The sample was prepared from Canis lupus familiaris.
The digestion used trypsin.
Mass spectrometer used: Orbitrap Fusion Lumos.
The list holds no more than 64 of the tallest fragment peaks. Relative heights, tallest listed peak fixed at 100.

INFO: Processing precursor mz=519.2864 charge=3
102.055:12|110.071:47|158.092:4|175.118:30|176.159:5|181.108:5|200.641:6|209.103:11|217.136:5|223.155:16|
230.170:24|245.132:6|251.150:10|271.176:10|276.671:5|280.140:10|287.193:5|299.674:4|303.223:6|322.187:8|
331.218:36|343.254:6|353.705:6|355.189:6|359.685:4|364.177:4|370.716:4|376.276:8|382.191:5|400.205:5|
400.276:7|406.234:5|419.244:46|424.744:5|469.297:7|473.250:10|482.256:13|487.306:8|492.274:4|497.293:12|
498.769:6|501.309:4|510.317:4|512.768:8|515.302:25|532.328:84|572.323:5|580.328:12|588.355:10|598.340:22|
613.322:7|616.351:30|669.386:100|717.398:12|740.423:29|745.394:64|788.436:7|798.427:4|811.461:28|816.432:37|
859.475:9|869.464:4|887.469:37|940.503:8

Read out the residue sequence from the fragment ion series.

The precursor, m/z 519.2864 with charge state 3+, has neutral mass 1554.837 Da.

From the C-terminus, the y series, with water plus one proton (19.018) as its origin:
y1 175.118: +156.100 = R
y3 419.244: +244.126 = a gap, perhaps F + P, or L/I + M
y4 532.328: +113.084 = L/I
y5 669.386: +137.058 = H
y6 740.423: +71.037 = A
y7 811.461: +71.038 = A
y8 940.503: +129.042 = E
From the last y ion up to MH+: 615.34 = a gap that this step does not resolve

The b ladder begins at 1.007 (a proton) and is read from the N-terminus:
b1 331.218: +330.211 = T with the terminal +229.16
b3 515.302: +184.084 = a gap, perhaps P + S
b4 616.351: +101.049 = T
b5 745.394: +129.043 = E
b6 816.432: +71.038 = A
b7 887.469: +71.037 = A

Partial sequence: [TMT6plex]-T[184.084 Da]TEAAHL[244.126 Da]R. Leu and Ile weigh the same, so both are written L.

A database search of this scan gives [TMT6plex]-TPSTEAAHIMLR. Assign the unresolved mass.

Gap 184.084 -> PS (184.085)
Gap 244.126 -> ML (244.125)
Total: 1554.839 Da calculated, 1554.837 Da from the precursor.

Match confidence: 99%
Fragment annotation:
* 102.055 = immonium E
* 110.071 = immonium H
* 158.092 = y1-NH3
* 175.118 = y1
* 181.108 = internal AH-CO
* 209.103 = internal AH
* 217.136 = internal IM-CO
* 223.155 = internal HI-CO
* 230.170 = whole tag
* 245.132 = internal IM
* 251.150 = internal HI
* 271.176 = y2-NH3
* 280.140 = internal AAH
* 303.223 = a1
* 322.187 = internal AHI
* 331.218 = b1
* 370.716 = y6++
* 382.191 = internal HIM
* 400.276 = a2
* 406.234 = y7++
* 419.244 = y3
* 487.306 = a3
* 497.293 = b3-H2O
* 512.768 = b8++
* 515.302 = b3
* 532.328 = y4
* 588.355 = a4
* 598.340 = b4-H2O
* 613.322 = y11++
* 616.351 = b4
* 669.386 = y5
* 717.398 = a5
* 740.423 = y6
* 745.394 = b5
* 788.436 = a6
* 798.427 = b6-H2O
* 811.461 = y7
* 816.432 = b6
* 859.475 = a7
* 869.464 = b7-H2O
* 887.469 = b7
* 940.503 = y8